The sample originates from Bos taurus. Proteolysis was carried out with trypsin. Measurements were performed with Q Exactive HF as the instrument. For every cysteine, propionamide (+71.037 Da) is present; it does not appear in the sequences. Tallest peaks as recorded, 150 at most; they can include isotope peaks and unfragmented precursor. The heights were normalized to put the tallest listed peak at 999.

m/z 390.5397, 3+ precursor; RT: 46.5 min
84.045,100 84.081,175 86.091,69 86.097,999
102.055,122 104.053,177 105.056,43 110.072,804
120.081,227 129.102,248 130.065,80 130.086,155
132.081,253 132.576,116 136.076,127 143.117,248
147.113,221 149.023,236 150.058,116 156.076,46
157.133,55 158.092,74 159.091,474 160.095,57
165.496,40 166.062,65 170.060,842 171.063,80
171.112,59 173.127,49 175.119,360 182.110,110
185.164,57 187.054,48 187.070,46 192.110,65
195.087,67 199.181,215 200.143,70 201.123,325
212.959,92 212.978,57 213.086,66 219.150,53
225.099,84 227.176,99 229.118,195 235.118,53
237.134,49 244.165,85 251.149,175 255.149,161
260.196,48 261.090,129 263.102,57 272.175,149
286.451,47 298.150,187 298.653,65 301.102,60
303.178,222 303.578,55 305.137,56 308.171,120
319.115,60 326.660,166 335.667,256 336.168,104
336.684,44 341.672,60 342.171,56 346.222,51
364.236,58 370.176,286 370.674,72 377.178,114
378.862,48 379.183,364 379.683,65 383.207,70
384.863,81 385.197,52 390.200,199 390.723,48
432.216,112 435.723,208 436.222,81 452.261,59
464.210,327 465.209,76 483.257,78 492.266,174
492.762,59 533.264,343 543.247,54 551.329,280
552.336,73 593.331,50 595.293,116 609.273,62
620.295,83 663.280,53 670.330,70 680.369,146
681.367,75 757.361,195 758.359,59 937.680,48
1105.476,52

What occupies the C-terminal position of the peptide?
R (arginine).

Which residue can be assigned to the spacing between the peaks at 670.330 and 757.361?
It works out to 87.031, which fits serine (S) (residue mass 87.032).

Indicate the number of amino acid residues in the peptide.
9 residues long.

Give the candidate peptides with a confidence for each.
{"WLLSHTEQR": "firm, 99%"}

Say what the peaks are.
86.097,Imm-L/I
110.072,Imm-H
159.091,Imm-W
379.183,y6++
175.119,y1+
533.264,y4+
370.176,y6-H2O++
335.667,y5++
303.178,y2+
435.723,y7++
757.361,y6+
492.266,y8++
326.660,y5-H2O++
272.175,a2+
102.055,Imm-E
432.216,y3+
336.168,y5++ 13C
84.045,Imm-E-H2O
384.863,p-NH3+++
436.222,y7++ 13C
483.257,y8-H2O++
158.092,y1-NH3+
370.674,y6-H2O++ 13C
670.330,y5+
379.683,y6++ 13C
758.359,y6+ 13C
160.095,Imm-W 13C
385.197,p-NH3+++ 13C

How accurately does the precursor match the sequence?
Taking 390.5402 as the calculated m/z, the error equals -1.4 ppm.

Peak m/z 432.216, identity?
Ion y3+ is the peak at m/z 432.216: the last 3 residues (EQR), charge 1+.